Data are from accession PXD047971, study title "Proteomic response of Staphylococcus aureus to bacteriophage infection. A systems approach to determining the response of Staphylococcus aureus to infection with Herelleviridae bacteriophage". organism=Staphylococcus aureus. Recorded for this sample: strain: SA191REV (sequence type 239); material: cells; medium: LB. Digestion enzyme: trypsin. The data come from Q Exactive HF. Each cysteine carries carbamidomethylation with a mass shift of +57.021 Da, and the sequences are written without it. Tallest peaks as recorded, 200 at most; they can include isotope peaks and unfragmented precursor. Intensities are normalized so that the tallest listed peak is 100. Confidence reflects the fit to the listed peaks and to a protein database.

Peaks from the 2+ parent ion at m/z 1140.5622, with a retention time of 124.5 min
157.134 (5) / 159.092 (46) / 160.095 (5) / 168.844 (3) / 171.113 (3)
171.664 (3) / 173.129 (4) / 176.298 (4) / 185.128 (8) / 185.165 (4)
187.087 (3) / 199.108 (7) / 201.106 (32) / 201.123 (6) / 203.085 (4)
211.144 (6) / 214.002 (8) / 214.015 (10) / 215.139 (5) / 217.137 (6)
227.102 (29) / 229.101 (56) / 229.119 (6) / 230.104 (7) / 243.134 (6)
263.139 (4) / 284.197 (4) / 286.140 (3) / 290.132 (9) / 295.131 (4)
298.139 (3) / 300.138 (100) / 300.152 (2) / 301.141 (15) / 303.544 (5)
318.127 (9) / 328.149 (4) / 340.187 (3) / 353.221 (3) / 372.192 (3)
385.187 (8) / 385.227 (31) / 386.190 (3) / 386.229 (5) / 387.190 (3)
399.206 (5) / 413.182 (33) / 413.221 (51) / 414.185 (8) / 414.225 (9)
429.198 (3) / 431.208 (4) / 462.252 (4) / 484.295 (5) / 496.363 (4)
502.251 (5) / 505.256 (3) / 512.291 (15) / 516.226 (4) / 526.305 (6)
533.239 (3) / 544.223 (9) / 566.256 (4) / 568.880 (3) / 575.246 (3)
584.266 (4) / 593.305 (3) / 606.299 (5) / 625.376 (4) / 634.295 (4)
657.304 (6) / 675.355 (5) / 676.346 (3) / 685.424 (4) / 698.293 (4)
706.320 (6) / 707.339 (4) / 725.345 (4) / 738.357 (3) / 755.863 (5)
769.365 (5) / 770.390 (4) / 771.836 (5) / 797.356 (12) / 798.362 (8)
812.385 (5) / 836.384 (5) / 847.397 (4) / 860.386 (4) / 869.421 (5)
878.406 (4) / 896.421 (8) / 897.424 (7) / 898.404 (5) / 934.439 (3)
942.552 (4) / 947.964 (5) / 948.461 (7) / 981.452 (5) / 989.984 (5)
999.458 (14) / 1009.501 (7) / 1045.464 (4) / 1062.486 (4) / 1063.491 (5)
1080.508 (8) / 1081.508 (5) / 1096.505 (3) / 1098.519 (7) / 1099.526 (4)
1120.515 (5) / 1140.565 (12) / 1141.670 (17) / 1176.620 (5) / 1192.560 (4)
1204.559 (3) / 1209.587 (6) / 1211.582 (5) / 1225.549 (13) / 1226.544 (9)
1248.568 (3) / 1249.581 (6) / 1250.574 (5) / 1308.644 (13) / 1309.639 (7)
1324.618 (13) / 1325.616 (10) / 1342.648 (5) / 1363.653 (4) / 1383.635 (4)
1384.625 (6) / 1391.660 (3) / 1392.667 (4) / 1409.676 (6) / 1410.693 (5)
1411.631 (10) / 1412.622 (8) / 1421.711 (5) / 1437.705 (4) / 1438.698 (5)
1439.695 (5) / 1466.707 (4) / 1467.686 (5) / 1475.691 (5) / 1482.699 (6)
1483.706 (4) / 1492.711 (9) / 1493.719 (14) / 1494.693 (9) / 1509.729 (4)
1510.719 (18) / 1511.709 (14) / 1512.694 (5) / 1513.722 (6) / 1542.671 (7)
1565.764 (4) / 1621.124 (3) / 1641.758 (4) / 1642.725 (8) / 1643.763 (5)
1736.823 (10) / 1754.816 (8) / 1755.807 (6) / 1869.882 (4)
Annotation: -
Top candidate: unidentified